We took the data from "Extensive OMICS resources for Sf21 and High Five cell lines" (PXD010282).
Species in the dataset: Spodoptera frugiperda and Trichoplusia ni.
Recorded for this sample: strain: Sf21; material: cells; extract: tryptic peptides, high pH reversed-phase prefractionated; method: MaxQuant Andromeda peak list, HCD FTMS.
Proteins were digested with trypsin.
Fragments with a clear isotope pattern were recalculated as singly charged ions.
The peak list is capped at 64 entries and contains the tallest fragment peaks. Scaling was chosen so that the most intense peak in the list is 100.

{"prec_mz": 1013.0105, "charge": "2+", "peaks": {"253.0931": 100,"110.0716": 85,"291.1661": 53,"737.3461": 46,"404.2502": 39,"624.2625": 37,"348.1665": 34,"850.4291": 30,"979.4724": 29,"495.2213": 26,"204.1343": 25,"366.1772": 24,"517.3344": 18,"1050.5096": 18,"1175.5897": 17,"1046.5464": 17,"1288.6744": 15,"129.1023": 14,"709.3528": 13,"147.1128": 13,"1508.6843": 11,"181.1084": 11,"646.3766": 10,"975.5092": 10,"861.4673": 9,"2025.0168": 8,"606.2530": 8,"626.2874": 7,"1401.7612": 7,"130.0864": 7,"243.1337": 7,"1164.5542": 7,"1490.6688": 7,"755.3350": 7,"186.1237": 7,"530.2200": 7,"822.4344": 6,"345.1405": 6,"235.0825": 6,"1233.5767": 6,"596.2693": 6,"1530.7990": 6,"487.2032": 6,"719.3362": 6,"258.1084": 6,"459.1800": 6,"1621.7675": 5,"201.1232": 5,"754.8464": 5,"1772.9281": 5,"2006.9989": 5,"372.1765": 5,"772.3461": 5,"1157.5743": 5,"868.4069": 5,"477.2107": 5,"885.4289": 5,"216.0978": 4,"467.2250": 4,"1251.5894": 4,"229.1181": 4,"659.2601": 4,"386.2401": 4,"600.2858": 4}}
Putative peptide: HDLEELLEANSQEILSGK (firm, 99%)
Calculated mass: 2024.0062 Da; Error: +0.1 ppm; Cleavages seen: 16 of 17; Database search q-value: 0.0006; Observed mass: 2024.006 Da
Annotation:
mz,ion
110.07,immonium H
129.10,y(1)-H2O
130.09,y(1)-NH3
147.11,y(1)
186.12,y(2)-H2O
201.12,LS internal
204.13,y(2)
216.10,SQ internal
229.12,DL internal
235.08,b(2)-H2O
243.13,LE internal
253.09,b(2)
258.11,QE internal
291.17,y(3)
345.14,SQE internal
348.17,b(3)-H2O
366.18,b(3)
372.18,LEE internal
386.24,y(4)-H2O
404.25,y(4)
459.18,NSQE internal
467.23,a(4)
477.21,b(4)-H2O
487.20,DLEE internal
495.22,b(4)
517.33,y(5)
596.27,a(5)
606.25,b(5)-H2O
624.26,b(5)
646.38,y(6)
709.35,a(6)
719.34,b(6)-H2O
737.35,b(6)
754.85,b(13) 2+
822.43,a(7)
850.43,b(7)
861.47,y(8)
975.51,y(9)
979.47,b(8)
1046.55,y(10)
1050.51,b(9)
1157.57,y(11)-H2O
1164.55,b(10)
1175.59,y(11)
1233.58,b(11)-H2O
1251.59,b(11)
1288.67,y(12)
1401.76,y(13)
1490.67,b(13)-H2O
1508.68,b(13)
1530.80,y(14)
1621.77,b(14)
1772.93,y(16)
2025.02,p